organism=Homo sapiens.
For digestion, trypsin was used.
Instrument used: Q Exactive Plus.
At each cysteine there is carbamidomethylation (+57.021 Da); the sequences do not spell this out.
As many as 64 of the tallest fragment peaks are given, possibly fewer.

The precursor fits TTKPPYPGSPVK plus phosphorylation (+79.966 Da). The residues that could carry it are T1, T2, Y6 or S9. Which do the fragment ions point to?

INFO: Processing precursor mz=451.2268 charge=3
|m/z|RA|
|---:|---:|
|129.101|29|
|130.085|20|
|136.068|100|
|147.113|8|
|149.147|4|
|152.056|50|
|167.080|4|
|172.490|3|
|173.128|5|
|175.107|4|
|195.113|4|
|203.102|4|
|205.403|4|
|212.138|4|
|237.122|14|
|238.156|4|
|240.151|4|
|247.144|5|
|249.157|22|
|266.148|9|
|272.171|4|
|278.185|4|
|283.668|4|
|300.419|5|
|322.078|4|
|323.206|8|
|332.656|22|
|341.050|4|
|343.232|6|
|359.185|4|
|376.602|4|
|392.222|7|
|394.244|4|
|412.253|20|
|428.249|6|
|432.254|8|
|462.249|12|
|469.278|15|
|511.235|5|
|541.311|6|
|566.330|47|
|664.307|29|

Assigned site S9: TTKPPYPGS(+79.97)PVK. On the basis of y6++ at 332.656 and y6 at 664.307, the site that fits is S9, not Y6. For y6++ at 332.656, b4 at 428.249 and y6 at 664.307, S9 gives a match and placement on T2 gives none. Supporting ion data: y6++ at 332.656, b4 at 428.249 and y6 at 664.307. Fit: S9, not T1.

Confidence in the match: firm, 99%
Explained peaks: 147.113: y1, 343.232: y3, 664.307: y6, 332.656: y6++, 511.235: y9++, 203.102: b2, 428.249: b4, 129.101: y1-H2O, 130.085: y1-NH3, 412.253: y4-H3PO4, 469.278: y5-H3PO4, 566.330: y6-H3PO4, 283.668: y6-H3PO4++, 462.249: y9-H3PO4++, 175.107: a2, 322.078: internal PGS(+79.97), 323.206: internal KPP